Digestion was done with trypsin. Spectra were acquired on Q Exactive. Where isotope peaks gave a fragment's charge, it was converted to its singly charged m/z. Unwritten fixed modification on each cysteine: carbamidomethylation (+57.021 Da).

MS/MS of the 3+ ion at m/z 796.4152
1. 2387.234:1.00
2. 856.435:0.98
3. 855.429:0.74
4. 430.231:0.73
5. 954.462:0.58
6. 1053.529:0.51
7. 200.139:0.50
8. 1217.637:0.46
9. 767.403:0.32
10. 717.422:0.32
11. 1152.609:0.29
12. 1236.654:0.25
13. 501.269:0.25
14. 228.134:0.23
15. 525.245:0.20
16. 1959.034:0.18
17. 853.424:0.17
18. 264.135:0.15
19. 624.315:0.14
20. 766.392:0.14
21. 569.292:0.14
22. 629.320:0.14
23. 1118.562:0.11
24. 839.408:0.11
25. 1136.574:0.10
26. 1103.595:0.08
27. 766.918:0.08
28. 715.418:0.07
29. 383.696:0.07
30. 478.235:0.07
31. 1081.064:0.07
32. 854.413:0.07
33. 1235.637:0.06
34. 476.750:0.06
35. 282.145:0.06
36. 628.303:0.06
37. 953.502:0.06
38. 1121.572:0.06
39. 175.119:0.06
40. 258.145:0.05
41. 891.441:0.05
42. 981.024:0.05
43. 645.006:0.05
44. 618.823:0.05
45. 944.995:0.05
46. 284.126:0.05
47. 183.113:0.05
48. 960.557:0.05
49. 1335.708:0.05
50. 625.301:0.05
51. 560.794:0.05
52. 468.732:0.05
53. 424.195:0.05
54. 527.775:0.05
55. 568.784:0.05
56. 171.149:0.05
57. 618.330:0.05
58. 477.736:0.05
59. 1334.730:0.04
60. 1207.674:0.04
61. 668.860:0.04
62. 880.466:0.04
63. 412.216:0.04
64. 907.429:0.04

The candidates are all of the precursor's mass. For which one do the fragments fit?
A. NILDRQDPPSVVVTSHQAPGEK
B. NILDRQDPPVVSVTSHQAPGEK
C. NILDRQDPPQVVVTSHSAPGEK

Option A. Count the b and y ions that match: 19 for A, 14 for B and 6 for C.

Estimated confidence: secure, 99%
Fragment ions:
- a2, 200.139
- b2, 228.134
- y2-H2O, 258.145
- int. PPS-H2O, 264.135
- int. PPS, 282.145
- int. PGE, 284.126
- y7²⁺, 383.696
- y4-H2O, 412.216
- int. SHQA, 424.195
- y4, 430.231
- y9-H2O²⁺, 468.732
- b8²⁺, 476.750
- y9²⁺, 477.736
- y5, 501.269
- b10²⁺, 568.784
- b11²⁺, 618.330
- y6, 629.320
- y7, 766.392
- y15²⁺, 766.918
- y8, 853.424
- b7, 855.429
- y9, 954.462
- y10, 1053.529
- b10-H2O, 1118.562
- b10, 1136.574
- y11, 1152.609
- b11-H2O, 1217.637
- b11, 1235.637
- b12, 1334.730
- parent, 2387.234